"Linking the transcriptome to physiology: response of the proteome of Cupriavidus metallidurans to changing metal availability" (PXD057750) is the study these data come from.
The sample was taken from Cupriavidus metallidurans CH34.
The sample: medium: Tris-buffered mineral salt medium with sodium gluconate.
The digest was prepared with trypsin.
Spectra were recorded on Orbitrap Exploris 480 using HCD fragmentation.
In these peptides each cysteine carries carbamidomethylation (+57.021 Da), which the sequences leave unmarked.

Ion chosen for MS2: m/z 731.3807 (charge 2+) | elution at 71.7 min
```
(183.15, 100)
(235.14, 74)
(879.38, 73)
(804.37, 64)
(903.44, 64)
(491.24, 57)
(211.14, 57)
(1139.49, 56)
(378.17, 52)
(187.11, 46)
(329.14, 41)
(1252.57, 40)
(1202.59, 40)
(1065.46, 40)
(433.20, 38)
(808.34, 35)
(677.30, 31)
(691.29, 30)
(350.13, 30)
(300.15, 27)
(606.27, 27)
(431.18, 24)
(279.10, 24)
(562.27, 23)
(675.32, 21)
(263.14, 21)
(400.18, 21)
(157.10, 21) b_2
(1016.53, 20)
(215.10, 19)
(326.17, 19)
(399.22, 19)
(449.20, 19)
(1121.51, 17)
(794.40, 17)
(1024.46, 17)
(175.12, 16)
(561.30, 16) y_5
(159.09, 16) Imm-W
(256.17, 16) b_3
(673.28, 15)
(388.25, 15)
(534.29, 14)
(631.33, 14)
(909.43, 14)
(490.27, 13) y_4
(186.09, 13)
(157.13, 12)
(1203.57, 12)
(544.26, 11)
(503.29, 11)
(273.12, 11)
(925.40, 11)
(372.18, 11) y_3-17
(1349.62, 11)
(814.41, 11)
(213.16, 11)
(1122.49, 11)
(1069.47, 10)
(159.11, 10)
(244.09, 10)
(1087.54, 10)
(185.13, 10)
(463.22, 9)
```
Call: GVVMTQWVATNQK
Posterior probability: 90%
Mods: none
Molecular formula: C64H104N18O19S
Precursor error: +1.5 ppm
Explained intensity: 5%
Bonds covered: 4 of 12
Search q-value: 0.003
Protein: Acyl dehydratase with a MaoC-like domain (Rmet_0946, Q1LPU4)
Taxon: Cupriavidus metallidurans
Neutral mass: 1460.747 Da
Apparently also in the isolation window: LPLDDDYQDQLK, charge 2, m/z 731.86; its peaks: 211.14 [b_2]; 388.25 [y_3]; 503.29 [y_4]; 794.40 [y_6]; 909.43 [y_7]; 1024.46 [y_8]; 1139.49 [y_9]; 1252.57 [y_10]; 1349.62 [y_11]